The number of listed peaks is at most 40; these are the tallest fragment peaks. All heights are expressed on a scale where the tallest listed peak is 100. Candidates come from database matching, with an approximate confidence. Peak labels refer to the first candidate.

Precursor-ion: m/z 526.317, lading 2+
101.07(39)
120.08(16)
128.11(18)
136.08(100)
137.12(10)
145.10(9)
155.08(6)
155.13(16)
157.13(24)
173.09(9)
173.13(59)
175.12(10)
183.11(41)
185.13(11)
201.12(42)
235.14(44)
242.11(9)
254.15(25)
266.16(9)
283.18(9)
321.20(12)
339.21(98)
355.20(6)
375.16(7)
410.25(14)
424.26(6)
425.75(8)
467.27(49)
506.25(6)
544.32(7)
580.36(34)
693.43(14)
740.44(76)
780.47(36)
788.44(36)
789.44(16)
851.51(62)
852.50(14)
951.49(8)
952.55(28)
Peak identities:
mz,ion
339.21,y3+
851.51,y9+
173.13,a2+
467.27,y5+
201.12,b2+
183.11,b2-H2O+
780.47,y8+
580.36,y6+
952.55,y10+
254.15,b3-H2O+
155.13,y1+
410.25,y4+
693.43,y7+
321.20,y3-H2O+
137.12,y1-H2O+
173.09,internal TA
145.10,internal TA-CO
155.08,internal TA-H2O
Top candidate: VTASLLGAPSK[Label:13C(6)15N(2)] [99%]
Elemental formula: C40[13C]6H82N10[15N]2O15
Share of listed intensity explained: 54%
Cleavages seen: 9 of 10
Observed mass: 1050.619 Da
Order not fixed by the main ion series: P9-S10

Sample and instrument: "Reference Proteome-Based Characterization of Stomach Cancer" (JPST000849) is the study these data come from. organism=Homo sapiens. Experimental condition: strain: MKN-74; material: cells; health: stomach cancer; fraction: fraction 7. For digestion, trypsin was used. Instrument used: Q Exactive. Fragmentation used: HCD.